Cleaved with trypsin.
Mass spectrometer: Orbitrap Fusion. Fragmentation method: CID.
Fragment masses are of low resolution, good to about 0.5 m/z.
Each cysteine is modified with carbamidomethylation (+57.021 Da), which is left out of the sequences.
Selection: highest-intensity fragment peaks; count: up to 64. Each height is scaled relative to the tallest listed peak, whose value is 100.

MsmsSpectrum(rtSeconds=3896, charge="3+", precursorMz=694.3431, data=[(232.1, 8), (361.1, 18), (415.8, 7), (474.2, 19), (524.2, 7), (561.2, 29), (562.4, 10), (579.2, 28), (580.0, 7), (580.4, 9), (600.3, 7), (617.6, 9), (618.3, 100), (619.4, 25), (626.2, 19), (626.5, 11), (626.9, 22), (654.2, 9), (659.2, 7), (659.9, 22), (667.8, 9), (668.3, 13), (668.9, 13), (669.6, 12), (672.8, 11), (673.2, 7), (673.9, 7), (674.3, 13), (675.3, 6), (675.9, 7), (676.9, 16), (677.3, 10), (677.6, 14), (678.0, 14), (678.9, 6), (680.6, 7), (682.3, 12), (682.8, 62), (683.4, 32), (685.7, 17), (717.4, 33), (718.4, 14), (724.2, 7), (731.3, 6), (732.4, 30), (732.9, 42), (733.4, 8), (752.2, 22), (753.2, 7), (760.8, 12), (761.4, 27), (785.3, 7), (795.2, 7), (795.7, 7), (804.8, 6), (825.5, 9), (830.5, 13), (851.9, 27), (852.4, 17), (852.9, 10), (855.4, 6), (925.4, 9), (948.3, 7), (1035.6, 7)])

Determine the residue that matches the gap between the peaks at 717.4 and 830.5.
Measured gap 113.1 versus residue mass 113.1: a match to leucine or isoleucine (L/I).

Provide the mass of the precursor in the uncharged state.
2080.007 Da. Working: subtract the proton mass 1.00728 from the m/z, then multiply by 3.

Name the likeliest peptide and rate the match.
{"CVTAFPDQQGFLVGSIEGR": "secure, 99%"}

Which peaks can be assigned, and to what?
361.1: b(3) or y(3) | 415.8: y(8)^2 | 474.2: y(4) | 524.2: b(9)^2 | 561.2: y(5) | 562.4: y(5) isotope | 579.2: b(5) | 600.3: y(6)-H2O | 618.3: y(6) | 619.4: y(6) isotope | 626.2: b(11)^2 | 682.8: b(12)^2 | 717.4: y(7) | 718.4: y(7) isotope | 732.9: b(13)^2 | 752.2: y(14)^2 or b(14)-H2O^2 | 761.4: b(14)^2 | 825.5: y(15)^2 | 830.5: y(8) | 851.9: b(16)-H2O^2 or y(16)-H2O^2 | 925.4: b(17)^2

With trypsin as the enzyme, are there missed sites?
No, none.

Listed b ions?
b5, b9, b11, b12, b13, b14 and b17.

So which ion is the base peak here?
For m/z 618.3, the assignment is y(6): the last 6 residues (GSIEGR), charge 1+.

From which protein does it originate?
Protein RAE1 (RAE1, Q38942), residues 202 to 220.